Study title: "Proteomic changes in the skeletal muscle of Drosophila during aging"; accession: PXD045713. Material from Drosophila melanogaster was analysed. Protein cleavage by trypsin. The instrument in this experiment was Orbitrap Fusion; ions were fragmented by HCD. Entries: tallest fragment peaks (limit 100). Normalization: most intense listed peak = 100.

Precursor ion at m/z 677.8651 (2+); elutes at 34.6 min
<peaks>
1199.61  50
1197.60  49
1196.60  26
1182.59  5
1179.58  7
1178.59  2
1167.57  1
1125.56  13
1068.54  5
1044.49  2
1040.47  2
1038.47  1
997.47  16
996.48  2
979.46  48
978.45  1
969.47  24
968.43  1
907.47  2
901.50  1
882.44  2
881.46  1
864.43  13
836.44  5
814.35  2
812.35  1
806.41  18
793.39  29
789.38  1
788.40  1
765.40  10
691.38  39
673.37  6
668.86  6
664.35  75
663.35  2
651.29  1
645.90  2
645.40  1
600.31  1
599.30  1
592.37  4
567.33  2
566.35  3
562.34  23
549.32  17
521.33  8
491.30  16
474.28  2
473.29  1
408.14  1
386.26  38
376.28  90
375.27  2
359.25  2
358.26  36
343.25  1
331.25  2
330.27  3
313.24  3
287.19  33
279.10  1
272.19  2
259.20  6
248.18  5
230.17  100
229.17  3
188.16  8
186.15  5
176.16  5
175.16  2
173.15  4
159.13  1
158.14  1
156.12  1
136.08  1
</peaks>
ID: [TMT6plex]-GVYDEADK[TMT6plex] (prob. 99%)
Modified residues: a TMT 6/10/11-plex tag on the N-terminus and a TMT 6/10/11-plex tag on K8
Precursor error: -1.9 ppm
Share of listed intensity explained: 72%
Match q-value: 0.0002
Protein match: Probable methylthioribulose-1-phosphate dehydratase (CG11134, Q9VY93)
Location: 133-140
Order not shown by the fragments: none
Ions assigned: 376.28 [y1 +K[TMT6plex]]; 491.30 [y2 +D]; 562.34 [y3 +A]; 691.38 [y4 +E]; 806.41 [y5 +D]; 969.47 [y6 +Y]; 1068.54 [y7 +V]; 287.19 [b1 +[TMT6plex]-G]; 386.26 [b2 +V]; 549.32 [b3 +Y]; 664.35 [b4 +D]; 793.39 [b5 +E]; 864.43 [b6 +A]; 979.46 [b7 +D]; 359.25 [y1-NH3]; 473.29 [y2-H2O]; 474.28 [y2-NH3]; 673.37 [y4-H2O]; 788.40 [y5-H2O]; 789.38 [y5-NH3]; 259.20 [a1]; 358.26 [a2]; 521.33 [a3]; 765.40 [a5]; 836.44 [a6]; 668.86 [p-H2O++]; 279.10 [int YD]; 408.14 [int YDE]; 136.08 [Y immonium]; 230.17 [tag ion]